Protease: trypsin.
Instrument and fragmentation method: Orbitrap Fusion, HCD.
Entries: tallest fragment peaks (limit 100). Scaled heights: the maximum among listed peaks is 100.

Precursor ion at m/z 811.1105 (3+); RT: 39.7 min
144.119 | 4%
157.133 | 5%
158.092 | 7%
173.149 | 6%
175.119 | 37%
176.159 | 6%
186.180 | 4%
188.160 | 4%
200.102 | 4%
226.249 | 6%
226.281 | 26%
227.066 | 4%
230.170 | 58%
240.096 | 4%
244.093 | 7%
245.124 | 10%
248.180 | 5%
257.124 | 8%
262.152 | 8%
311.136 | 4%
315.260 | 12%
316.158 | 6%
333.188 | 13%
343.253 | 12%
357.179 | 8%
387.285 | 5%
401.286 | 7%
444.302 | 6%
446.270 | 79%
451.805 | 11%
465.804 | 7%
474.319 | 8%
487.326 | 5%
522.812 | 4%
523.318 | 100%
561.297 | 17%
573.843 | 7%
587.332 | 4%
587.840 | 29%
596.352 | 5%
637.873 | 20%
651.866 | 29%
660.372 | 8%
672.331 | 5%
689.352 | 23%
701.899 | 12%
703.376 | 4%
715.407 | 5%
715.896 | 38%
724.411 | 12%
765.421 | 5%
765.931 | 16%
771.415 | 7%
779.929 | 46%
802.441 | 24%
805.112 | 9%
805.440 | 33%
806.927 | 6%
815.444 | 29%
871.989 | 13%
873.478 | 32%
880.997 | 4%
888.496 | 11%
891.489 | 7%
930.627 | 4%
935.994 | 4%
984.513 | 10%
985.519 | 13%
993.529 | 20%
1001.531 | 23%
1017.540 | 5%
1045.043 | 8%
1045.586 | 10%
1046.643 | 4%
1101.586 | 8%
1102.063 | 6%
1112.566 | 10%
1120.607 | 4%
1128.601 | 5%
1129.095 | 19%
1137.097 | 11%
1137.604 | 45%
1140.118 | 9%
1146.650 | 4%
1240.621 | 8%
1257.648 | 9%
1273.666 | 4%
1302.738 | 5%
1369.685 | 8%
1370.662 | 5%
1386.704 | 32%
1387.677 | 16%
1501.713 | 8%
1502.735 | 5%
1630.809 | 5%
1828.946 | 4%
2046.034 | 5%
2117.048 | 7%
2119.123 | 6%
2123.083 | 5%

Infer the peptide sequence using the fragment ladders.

With a charge of 3+, the precursor at m/z 811.1105 amounts to 2430.310 Da as a neutral molecule.

y ladder, read from the C-terminal end, beginning with water plus a proton (19.018):
y1 175.119: +156.101 = R
y2 262.152: +87.033 = S
y3 333.188: +71.036 = A
y4 446.270: +113.082 = L/I
y5 561.297: +115.027 = D
y6 689.352: +128.055 = Q
y7 802.441: +113.089 = L/I
y8 873.478: +71.037 = A
y9 1001.531: +128.053 = Q
y11 1257.648: +256.117 = maybe Q + Q
y12 1386.704: +129.056 = E
y13 1501.713: +115.009 = D
From: last y ion; to: whole peptide (MH+); difference: 929.60 = a gap that this step does not resolve

The b series is read from the N-terminus and starts from a proton (1.007):
b1 343.253: +342.246 = L/I with the terminal +229.16
b2 444.302: +101.049 = T
b? 1302.738: +858.436 = a gap that this step does not resolve

From b 444.302, y 1501.713 and the neutral mass: 486.31 = a mass that would fit E + K(+229.16)
From b 1302.738, y 1257.648 and the neutral mass: 128.06 = Q
From b 1302.738, y 1001.531 and the neutral mass: 128.06 = Q

Combined: [+229.1629]-LT[gap 486.31]DEQQQALQDLASR. These steps give only the mass of each gap. L stands for leucine or isoleucine, which have the same mass.

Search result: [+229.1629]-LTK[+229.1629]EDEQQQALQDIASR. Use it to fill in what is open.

The gap of 486.31 is K[+229.1629]E, calculated 486.300.
Peptide mass: 2430.312 Da (calculated).

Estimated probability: 99%
Assigned peaks:
ion	m/z
y1	175.119
y2	262.152
y3	333.188
y4	446.270
y5	561.297
y6	689.352
y7	802.441
y8	873.478
y9	1001.531
y11	1257.648
y12	1386.704
y13	1501.713
y16++	1045.043
b1	343.253
b2	444.302
b3++	401.286
b4++	465.804
b5++	523.318
b6++	587.840
b7	1302.738
b7++	651.866
b8++	715.896
b9++	779.929
b10++	815.444
b11++	871.989
b13++	993.529
b16++	1129.095
y1-NH3	158.092
y2-NH3	245.124
y3-NH3	316.158
y6-NH3	672.331
y9-NH3	984.513
y10-NH3	1112.566
y11-NH3	1240.621
y12-NH3	1369.685
y15-H2O++	985.519
b9-NH3++	771.415
b10-NH3++	806.927
b16-NH3++	1120.607
a1	315.260
prec-H2O+++	805.112
prec-NH3+++	805.440
int. QA	200.102
int. QD	244.093
int. QQ	257.124
int. LQD	357.179
int. TK[+229.1629]ED	703.376
tag ion	230.170